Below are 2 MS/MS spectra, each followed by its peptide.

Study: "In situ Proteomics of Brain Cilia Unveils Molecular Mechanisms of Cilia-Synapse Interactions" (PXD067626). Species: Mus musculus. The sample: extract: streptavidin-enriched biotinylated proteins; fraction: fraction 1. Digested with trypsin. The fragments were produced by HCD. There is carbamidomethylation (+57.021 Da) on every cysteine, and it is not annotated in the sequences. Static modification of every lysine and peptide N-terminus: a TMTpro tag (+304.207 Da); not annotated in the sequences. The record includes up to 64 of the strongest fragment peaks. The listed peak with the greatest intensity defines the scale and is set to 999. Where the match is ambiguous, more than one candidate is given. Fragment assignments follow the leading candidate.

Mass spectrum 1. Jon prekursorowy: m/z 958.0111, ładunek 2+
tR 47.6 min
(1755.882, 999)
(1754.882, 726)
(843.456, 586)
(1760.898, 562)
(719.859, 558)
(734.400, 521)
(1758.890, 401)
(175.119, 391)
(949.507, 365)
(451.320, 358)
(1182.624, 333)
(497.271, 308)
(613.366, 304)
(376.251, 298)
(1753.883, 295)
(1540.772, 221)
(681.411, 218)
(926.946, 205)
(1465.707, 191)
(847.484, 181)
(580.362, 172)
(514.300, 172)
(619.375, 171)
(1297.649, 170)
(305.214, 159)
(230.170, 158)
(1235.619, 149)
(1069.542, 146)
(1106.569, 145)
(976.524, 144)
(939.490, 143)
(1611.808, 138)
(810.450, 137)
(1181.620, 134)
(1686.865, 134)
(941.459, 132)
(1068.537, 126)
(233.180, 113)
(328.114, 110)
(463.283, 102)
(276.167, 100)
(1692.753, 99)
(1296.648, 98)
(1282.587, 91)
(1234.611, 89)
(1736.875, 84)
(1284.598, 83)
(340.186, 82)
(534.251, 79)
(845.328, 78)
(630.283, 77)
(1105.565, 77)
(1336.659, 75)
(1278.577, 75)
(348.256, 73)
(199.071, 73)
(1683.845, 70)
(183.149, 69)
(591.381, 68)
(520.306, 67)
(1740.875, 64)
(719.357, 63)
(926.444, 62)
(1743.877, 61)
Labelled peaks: y1 +K at 451.320, y2 +E at 580.362, y3 +T at 681.411, y4 +E at 810.450, y5 +E at 939.490, y6 +E at 1068.537, y7 +I at 1181.620, y8 +D at 1296.648, b1 +A at 376.251, b2 +S at 463.283, b3 +G at 520.306, b4 +V at 619.375, b5 +D at 734.400, b6 +I at 847.484, b7 +E at 976.524, b8 +E at 1105.565, b9 +E at 1234.611, a1 at 348.256, a4 at 591.381, tag ion at 305.214, y6+i at 1069.542
Assignment: ASGVDIEEETEK
Match probability: 0.99
Lower-ranked matches: none found
Calculated mass: 1914.0079 Da
Explained intensity: 27%
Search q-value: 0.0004
Protein: NFX1-type zinc finger-containing protein 1 (Znfx1, Q8R151)

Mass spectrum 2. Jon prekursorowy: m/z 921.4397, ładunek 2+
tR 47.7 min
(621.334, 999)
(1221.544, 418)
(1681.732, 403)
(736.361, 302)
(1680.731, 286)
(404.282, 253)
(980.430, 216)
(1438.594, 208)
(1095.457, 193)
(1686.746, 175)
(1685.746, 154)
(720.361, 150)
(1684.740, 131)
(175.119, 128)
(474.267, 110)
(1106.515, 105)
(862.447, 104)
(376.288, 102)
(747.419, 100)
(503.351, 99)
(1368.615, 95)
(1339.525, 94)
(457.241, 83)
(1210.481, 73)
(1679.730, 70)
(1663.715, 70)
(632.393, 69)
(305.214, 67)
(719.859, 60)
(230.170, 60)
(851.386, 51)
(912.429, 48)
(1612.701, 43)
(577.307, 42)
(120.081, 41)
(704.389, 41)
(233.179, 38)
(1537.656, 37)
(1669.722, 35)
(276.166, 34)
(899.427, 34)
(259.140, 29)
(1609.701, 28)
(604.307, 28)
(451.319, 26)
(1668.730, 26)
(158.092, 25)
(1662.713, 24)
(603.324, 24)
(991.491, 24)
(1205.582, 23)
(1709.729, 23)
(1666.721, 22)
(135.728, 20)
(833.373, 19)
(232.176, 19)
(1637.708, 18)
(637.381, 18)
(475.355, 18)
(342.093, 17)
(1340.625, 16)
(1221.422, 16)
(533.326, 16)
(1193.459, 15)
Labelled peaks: y1 +R at 175.119, y2 +T at 276.166, y4 +PT at 474.267, y5 +F at 621.334, y6 +D at 736.361, y7 +D at 851.386, y8 +E at 980.430, y9 +D at 1095.457, y10 +D at 1210.481, y11 +E at 1339.525, y12 +V at 1438.594, b1 +V at 404.282, b2 +V at 503.351, b3 +E at 632.393, b4 +D at 747.419, b5 +D at 862.447, b6 +E at 991.491, b7 +D at 1106.515, b8 +D at 1221.544, b9 +F at 1368.615, y1-NH3 at 158.092, y2-NH3 at 259.140, y4-NH3 at 457.241, y5-H2O at 603.324, y5-NH3 at 604.307, y7-H2O at 833.373, y10-NH3 at 1193.459, a1 at 376.288, a2 at 475.355, precursor-H2O(2+) at 912.429, F immonium at 120.081, tag ion at 305.214
Assignment: VVEDDEDDFPTTR
Match probability: 0.99
Lower-ranked matches: none found
Calculated mass: 1840.8651 Da
Explained intensity: 66%
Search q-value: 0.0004
Protein: Ceramide transfer protein (Cert1, Q9EQG9)